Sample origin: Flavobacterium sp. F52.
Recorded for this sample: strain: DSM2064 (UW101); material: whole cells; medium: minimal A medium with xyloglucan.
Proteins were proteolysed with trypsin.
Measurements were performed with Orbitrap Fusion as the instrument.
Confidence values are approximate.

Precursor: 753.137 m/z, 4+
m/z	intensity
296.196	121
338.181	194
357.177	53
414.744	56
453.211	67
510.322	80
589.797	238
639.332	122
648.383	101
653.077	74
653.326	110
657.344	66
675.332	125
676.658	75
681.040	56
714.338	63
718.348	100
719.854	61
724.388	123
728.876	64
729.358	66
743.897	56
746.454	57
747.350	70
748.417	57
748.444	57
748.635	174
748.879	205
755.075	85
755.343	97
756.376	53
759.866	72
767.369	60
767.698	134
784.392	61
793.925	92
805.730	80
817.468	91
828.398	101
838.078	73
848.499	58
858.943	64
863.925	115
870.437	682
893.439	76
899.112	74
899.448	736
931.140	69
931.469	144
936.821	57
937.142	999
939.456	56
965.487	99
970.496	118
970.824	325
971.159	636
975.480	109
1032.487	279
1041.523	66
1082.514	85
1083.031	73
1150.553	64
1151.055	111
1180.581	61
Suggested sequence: VTLSPVLHVN(deam)ADDAEAVVHAVSFALDYR
Assignment confidence: good, 90%
Calculated mass: 3008.5244 Da
Backbone bonds with an ion: 16 of 27
Observed mass: 3008.519 Da
Order not fixed by the main ion series: V6-L7, H8-V9, N10-A11, D12-E15, A16-V17, V21-S22, F23-L25, Y27-R28
Ion assignments:
296.196 b3-H2O+
338.181 y2+
453.211 y3+
589.797 y10++
639.332 y11++
724.388 y13++
748.635 prec-H2O++++
748.879 prec-NH3++++
767.369 y21+++
767.698 y21+++ isotope
784.392 y6+
838.078 y23+++
870.437 y24+++
899.448 y25+++
937.142 y26+++
939.456 y17++
970.496 y8+
970.824 y27+++
971.159 y27+++ isotope
1032.487 y19++
1041.523 y9+
1150.553 y21++
1151.055 y21++ isotope